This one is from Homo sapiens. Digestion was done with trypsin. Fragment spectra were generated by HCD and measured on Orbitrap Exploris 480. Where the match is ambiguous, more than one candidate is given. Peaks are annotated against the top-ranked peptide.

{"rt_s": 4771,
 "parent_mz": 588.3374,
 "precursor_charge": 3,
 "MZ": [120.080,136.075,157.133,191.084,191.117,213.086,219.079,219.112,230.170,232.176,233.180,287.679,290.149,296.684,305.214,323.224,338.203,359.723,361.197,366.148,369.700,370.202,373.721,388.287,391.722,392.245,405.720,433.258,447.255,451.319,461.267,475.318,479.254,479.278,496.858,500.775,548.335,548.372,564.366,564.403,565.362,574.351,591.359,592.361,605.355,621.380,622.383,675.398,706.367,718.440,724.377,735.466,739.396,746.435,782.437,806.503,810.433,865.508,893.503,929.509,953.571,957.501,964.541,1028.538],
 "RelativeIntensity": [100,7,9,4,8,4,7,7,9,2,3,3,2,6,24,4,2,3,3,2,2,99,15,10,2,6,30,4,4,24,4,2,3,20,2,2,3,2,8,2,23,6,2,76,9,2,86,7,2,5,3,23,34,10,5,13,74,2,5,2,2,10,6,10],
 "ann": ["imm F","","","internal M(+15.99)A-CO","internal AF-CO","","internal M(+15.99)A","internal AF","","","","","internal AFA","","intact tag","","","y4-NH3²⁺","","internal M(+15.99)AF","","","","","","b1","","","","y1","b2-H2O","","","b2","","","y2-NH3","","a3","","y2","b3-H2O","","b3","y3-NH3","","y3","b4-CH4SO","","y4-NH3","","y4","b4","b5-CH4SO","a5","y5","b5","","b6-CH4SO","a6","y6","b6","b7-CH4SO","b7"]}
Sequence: (+304.21)-SSIM(+15.99)AFAIGNK(+304.21) (confidence 0.99)
Modifications: a TMTpro tag on the N-terminus, oxidation on M4 and a TMTpro tag on K11
Calculated mass: 1761.9944 Da
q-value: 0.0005
Protein: Collagen alpha-3(VI) chain (COL6A3, P12111)
Organism: Homo sapiens
Order taken from the database: none